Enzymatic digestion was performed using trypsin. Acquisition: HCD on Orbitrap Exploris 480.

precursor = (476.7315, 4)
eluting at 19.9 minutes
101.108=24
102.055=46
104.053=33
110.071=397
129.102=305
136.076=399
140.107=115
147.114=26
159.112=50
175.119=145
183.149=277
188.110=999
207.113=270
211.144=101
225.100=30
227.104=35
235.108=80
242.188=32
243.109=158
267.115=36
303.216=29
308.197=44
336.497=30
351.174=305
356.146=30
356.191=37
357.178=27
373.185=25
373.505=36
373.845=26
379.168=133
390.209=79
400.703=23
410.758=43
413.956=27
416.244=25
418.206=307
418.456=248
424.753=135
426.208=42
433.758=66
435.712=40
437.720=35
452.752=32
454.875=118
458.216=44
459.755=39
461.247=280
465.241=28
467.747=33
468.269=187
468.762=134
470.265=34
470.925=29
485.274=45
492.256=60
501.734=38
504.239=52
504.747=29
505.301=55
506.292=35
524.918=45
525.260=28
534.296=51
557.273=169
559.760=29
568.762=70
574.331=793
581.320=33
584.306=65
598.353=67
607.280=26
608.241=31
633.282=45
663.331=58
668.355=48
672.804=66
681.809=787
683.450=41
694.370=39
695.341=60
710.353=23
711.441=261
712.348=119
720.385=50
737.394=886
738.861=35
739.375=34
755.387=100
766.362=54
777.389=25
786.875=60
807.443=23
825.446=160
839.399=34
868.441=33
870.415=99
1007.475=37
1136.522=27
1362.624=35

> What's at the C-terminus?
Arginine, R.

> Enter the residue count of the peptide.
Length: 16 residues.

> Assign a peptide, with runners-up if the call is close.
YAPPIPEEHDSYCVKR
Reliability: 0.99

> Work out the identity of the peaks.
101.108: imm(K), 102.055: imm(E), 110.071: imm(H), 136.076: imm(Y), 175.119: y_1, 207.113: a_2, 235.108: b_2, 303.216: y_2, 308.197: internal PPI, 336.497: y_8+++, 356.146: internal PEE, 418.206: y_14++++, 418.456: y_14++++ isotope, 435.712: y_7++, 454.875: y_11+++, 504.239: y_8++, 524.918: y_13+++, 534.296: internal PPIPE, 557.273: y_14+++, 559.760: y_9-H2O++, 568.762: y_9++, 633.282: y_10++, 663.331: internal PPIPEE, 668.355: y_5, 672.804: y_11-H2O++, 681.809: y_11++, 755.387: y_6, 786.875: y_13++, 870.415: y_7, 1007.475: y_8, 1136.522: y_9, 1362.624: y_11
Likely co-fragmented peptide: KLQDILHS [z=2] - 242.188: b_2, 243.109: y_2, 356.191: y_3, 485.274: b_4, 584.306: y_5, 598.353: b_5, 711.441: b_6, 825.446: y_7